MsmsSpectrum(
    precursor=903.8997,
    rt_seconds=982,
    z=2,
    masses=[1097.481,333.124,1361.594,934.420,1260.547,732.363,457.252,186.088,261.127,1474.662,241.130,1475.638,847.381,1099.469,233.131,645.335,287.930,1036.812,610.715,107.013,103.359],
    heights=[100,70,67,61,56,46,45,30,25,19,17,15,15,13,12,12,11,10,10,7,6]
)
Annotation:
m/z 1097.481: y10
m/z 333.124: b3
m/z 1361.594: y12
m/z 934.420: y9
m/z 1260.547: y11
m/z 732.363: y7
m/z 457.252: y4
m/z 186.088: b2
m/z 261.127: M(ox)L internal
m/z 1474.662: y13
m/z 847.381: y8
m/z 233.131: M(ox)L-CO internal
m/z 645.335: y6
Putative peptide: GQM(ox)LTYYSDSSTPQGR
Conf.: 99%
Other possibilities: none found
Elemental formula: C75H115N21O29S | Precursor error: -2.3 ppm

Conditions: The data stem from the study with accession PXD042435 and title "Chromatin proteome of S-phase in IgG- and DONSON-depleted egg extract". The material is from Xenopus laevis. Sample details: material: egg extract replicating chromatin; fraction: band 09. Proteolysis was carried out with trypsin. MS instrument: Orbitrap Fusion Lumos.